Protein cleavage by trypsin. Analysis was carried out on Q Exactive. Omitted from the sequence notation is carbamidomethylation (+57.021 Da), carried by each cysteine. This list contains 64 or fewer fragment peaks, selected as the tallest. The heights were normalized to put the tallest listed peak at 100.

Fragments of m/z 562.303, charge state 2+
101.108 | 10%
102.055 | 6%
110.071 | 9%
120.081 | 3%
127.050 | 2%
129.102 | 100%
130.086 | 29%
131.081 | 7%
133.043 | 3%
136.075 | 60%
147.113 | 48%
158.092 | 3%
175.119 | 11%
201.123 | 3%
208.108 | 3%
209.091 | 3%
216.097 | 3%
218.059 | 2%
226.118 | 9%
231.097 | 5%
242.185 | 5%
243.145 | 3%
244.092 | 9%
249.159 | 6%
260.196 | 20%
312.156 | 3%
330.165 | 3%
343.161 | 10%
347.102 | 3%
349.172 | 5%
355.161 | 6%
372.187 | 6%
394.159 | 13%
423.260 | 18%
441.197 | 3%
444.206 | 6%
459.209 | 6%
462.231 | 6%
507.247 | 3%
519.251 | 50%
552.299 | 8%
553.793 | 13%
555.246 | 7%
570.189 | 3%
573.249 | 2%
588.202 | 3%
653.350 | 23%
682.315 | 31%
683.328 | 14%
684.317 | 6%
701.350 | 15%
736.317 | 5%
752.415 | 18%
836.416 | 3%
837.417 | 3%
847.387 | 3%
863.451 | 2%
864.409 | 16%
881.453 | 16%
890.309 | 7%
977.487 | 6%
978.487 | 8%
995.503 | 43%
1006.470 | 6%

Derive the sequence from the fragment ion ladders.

Precursor m/z = 562.303, charge = 2+, neutral mass = 1122.591 Da.

y-ion ladder, read starting at the C-terminus, from H2O plus a proton (19.018):
y1 147.113: +128.095 = K
y2 260.196: +113.083 = L/I
y3 423.260: +163.064 = Y
y4 552.299: +129.039 = E
y5 653.350: +101.051 = T
y6 752.415: +99.065 = V
y7 881.453: +129.038 = E
y8 995.503: +114.050 = N
Difference between MH+ and the last y ion: 128.10 = K

b ladder, starting at 1.007 for a proton, read from the N-terminus:
b2 243.145: +242.138 = perhaps E + L/I, or K + N (order unknown)
b3 372.187: +129.042 = E
b ion 701.350: +329.163 = residues left unassigned
b ion 864.409: +163.059 = Y
b ion 977.487: +113.078 = L/I
Step from the final b ion to the whole peptide (MH+ - H2O): 128.10 = K

KNEVTEYLK is the matched peptide, and its calculated mass is 1122.592 Da. Note that the steps do not separate L from I.

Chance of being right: 99%
Annotated peaks:
101.11 → a1+
102.06 → imm(E)
129.10 → y1-H2O+
130.09 → y1-NH3+
136.08 → imm(Y)
147.11 → y1+
201.12 → internal VT
216.10 → internal NE-CO
226.12 → b2-NH3+
231.10 → internal TE
242.19 → y2-H2O+
243.15 → b2+
244.09 → internal NE
260.20 → y2+
312.16 → internal EVT-H2O
330.17 → internal EVT
343.16 → internal NEV
355.16 → b3-NH3+
372.19 → b3+
394.16 → internal TEY
423.26 → y3+
444.21 → internal NEVT
459.21 → internal EVTE
507.25 → internal TEYL
552.30 → y4+
553.79 → parent-NH3++
653.35 → y5+
683.33 → b6-H2O+
684.32 → b6-NH3+
701.35 → b6+
752.42 → y6+
836.42 → a7+
837.42 → a7+ isotope
847.39 → b7-NH3+
863.45 → y7-H2O+
864.41 → b7+
881.45 → y7+
977.49 → b8+
995.50 → y8+